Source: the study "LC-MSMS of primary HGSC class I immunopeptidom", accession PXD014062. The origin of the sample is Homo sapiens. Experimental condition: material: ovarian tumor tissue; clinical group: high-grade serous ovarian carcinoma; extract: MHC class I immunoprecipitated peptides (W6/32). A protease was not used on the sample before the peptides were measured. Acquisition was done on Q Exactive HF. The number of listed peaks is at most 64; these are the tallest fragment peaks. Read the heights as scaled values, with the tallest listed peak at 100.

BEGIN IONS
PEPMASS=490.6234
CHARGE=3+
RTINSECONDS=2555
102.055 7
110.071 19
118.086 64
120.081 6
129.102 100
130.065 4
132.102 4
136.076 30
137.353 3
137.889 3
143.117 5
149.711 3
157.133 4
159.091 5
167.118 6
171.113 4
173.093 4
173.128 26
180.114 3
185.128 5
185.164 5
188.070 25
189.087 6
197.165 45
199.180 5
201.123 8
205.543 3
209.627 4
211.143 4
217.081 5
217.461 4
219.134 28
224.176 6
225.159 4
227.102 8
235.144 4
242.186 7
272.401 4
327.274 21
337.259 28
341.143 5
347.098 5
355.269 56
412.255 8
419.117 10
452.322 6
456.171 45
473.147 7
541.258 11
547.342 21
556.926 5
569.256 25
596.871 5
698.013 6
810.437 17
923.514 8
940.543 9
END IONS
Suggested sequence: KIIPENDIKSLTV
Confidence: very strong
Alternative assignments: none
Formula: C66H116N16O21
Mass error: -1.2 ppm
Bonds covered: 7 of 12
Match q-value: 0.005
Source protein: Nucleosome-remodeling factor subunit BPTF (BPTF, Q12830)
Protein positions: 1571-1583
Order not shown by the fragments: K1-I2, E5-D7, K9-L11
Marked peaks: 118.086 y_1+ | 219.134 y_2+ | 547.342 y_5+ | 242.186 b_2+ | 355.269 b_3+ | 452.322 b_4+ | 810.437 b_7+ | 923.514 b_8+ | 201.123 y_2-H2O+ | 224.176 b_2-H2O+ | 225.159 b_2-NH3+ | 337.259 b_3-H2O+ | 327.274 a_3+ | 341.143 internal PEN | 456.171 internal PEND | 569.256 internal PENDI | 102.055 E immonium